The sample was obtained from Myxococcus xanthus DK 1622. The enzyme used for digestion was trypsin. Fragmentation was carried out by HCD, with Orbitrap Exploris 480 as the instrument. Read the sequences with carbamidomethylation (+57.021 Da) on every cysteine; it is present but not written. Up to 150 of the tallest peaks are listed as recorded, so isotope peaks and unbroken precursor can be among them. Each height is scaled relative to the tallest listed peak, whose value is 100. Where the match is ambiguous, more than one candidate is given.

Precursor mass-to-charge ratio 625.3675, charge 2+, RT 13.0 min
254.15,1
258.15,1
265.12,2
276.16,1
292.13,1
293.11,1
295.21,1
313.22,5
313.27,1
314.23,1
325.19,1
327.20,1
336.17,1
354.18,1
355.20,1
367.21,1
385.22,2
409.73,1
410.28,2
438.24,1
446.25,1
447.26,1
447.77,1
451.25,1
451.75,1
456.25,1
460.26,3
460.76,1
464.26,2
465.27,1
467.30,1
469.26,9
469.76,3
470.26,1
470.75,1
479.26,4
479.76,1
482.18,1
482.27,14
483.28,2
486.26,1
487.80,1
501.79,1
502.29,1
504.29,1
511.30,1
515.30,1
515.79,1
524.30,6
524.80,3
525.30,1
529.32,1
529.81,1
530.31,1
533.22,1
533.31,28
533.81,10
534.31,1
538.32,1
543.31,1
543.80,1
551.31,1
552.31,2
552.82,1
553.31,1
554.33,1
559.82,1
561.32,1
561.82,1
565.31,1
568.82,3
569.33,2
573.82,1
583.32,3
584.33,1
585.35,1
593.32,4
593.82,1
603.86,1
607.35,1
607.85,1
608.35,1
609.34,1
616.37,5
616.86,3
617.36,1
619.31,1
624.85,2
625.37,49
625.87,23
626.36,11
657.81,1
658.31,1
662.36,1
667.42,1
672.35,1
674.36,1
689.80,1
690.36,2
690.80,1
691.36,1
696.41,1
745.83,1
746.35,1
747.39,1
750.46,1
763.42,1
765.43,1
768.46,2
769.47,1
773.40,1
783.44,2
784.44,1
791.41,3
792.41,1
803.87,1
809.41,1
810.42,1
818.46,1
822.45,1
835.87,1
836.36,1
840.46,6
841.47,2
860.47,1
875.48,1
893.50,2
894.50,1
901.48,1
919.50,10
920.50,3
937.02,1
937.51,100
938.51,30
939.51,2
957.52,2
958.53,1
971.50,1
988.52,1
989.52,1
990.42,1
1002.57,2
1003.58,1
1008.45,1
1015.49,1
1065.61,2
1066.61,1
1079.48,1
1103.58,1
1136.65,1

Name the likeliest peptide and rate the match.
  LAKPGSITPHTK | high, 99%

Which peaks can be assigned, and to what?
int. GSI = 258.15; b3-H2O = 295.21; b3 = 313.22; b3 13C = 314.23; int. TPH = 336.17; int. PGSI = 355.20; y3-H2O = 367.21; y3 = 385.22; b4 = 410.28; int. PGSIT = 456.25; y9-H2O++ = 460.26; y9-H2O++ 13C = 460.76; y4-H2O = 464.26; b5 = 467.30; y9++ = 469.26; y9++ 13C = 469.76; y9++ 13C2 = 470.26; y4 = 482.27; y4 13C = 483.28; b10++ = 501.79; b10++ 13C = 502.29; y10-H2O++ = 524.30; y10-H2O++ 13C = 524.80; y10-H2O++ 13C2 = 525.30; y10++ = 533.31; y10++ 13C = 533.81; y10++ 13C2 = 534.31; b11-H2O++ = 543.31; b11-NH3++ = 543.80; b11++ = 552.31; b11++ 13C = 552.82; b6 = 554.33; y11-H2O++ = 559.82; y5-H2O = 565.31; y11++ = 568.82; y11++ 13C = 569.33; y5 = 583.32; prec-H2O++ = 616.37; prec-H2O++ 13C = 616.86; prec-H2O++ 13C2 = 617.36; prec++ = 625.37; prec++ 13C = 625.87; b7 = 667.42; y6 = 696.41; b8-H2O = 750.46; y7-H2O = 765.43; b8 = 768.46; b8 13C = 769.47; y7 = 783.44; y7 13C = 784.44; y8-H2O = 822.45; y8 = 840.46; y8 13C = 841.47; y9-H2O = 919.50; y9-H2O 13C = 920.50; y9 = 937.51; y9 13C = 938.51; y9 13C2 = 939.51; b10 = 1002.57; b10 13C = 1003.58; y10 = 1065.61; y10 13C = 1066.61; y11 = 1136.65

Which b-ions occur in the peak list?
b3, b4, b5, b6, b7, b8, b10 and b11.

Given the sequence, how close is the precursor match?
From the calculated m/z, 625.3668, an error of +1.1 ppm follows.